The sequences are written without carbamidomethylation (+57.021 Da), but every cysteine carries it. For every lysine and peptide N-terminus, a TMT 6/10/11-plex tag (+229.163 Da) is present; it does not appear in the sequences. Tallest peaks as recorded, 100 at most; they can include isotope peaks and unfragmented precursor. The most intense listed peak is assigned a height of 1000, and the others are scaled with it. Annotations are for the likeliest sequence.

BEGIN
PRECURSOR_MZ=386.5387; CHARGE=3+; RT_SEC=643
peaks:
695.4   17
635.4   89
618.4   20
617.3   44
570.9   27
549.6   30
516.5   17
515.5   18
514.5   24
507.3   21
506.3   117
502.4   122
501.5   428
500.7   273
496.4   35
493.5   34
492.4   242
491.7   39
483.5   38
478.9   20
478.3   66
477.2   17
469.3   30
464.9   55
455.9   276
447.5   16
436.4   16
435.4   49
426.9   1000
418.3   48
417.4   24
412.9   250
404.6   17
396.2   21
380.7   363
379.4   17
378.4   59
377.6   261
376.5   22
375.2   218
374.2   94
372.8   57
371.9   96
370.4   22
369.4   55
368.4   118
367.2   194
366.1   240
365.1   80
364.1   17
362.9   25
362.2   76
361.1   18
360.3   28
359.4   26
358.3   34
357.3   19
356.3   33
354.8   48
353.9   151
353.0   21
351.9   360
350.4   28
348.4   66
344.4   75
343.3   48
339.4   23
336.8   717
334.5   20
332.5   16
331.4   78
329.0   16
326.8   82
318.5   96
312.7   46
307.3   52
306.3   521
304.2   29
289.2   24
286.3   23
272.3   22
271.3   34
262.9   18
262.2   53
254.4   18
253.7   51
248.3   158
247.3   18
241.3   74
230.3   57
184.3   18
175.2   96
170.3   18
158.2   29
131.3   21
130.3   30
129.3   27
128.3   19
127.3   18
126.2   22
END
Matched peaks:
- y1 +R, 175.2
- y2 +M, 306.3
- y4 +AE, 506.3
- y5 +E, 635.4
- y5++, 318.5
- b3++ +HRE, 326.8
- b5++ +AE, 426.9
- b6++ +M, 492.4
- p-H2O+++, 380.7
- y4 isotope, 507.3
Rank 1: HREAEMR [0.98]
Theoretical neutral mass: 1156.5974 Da; Error: -2.7 ppm; Explained intensity: 29%; Bond coverage: 4 of 6; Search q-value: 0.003

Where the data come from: Derived from Homo sapiens. The protein sample was treated with trypsin for digestion. Mass spectrometer: Orbitrap Fusion Lumos. Fragmentation method: CID. Fragment m/z values are accurate only to about 0.5.